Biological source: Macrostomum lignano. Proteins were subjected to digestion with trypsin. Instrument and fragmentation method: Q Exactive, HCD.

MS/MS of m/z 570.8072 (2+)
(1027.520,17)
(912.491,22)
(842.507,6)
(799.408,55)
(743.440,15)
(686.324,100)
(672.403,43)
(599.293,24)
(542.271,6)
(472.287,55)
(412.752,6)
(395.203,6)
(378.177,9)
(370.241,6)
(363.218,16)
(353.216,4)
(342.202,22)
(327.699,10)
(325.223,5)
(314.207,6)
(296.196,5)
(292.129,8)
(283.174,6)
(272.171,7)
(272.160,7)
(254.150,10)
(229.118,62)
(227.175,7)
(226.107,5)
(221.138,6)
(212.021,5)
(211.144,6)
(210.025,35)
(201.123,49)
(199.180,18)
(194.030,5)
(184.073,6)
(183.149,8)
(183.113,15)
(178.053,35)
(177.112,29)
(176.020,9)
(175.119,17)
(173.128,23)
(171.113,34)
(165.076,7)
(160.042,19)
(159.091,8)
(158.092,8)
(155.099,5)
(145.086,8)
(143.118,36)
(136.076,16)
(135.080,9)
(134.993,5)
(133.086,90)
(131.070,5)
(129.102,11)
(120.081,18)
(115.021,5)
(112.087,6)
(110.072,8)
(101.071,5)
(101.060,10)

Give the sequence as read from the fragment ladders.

The uncharged mass of the precursor at m/z 570.8072 (2+) is 1139.600 Da.

Here is the y series, read from the C-terminus and starting from water plus a proton (19.018):
y1 175.119: +156.101 = R
y3 395.203: +220.084 = possibly G + Y
y4 542.271: +147.068 = F
y5 599.293: +57.022 = G
y6 686.324: +87.031 = S
y7 799.408: +113.084 = L/I
y8 912.491: +113.083 = L/I
y9 1027.520: +115.029 = D
The gap from the last y ion to the whole peptide (MH+) is 113.09, which corresponds to L/I

b series, N-terminal end first, starting from the mass of a proton (1.007):
b2 229.118: +228.111 = possibly D + L/I, or E + V, or M + P
b3 342.202: +113.084 = L/I

Reading, N- to C-terminus: LDLLSGF[220.084]R (unresolved stretches are given as masses). Each L may be isoleucine.

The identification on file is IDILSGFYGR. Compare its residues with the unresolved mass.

YG accounts for the 220.084 gap (calc. 220.085).
Whole peptide: calculated 1139.598 Da, measured 1139.600.

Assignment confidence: firm
Fragment ions: 175.119 y1 +R | 395.203 y3 +YG | 542.271 y4 +F | 599.293 y5 +G | 686.324 y6 +S | 799.408 y7 +L | 912.491 y8 +I | 1027.520 y9 +D | 229.118 b2 +ID | 342.202 b3 +I | 158.092 y1-NH3 | 378.177 y3-NH3 | 201.123 a2 | 314.207 a3 | 292.129 int(SGF) | 112.087 R-NH3 immonium | 120.081 F immonium | 136.076 Y immonium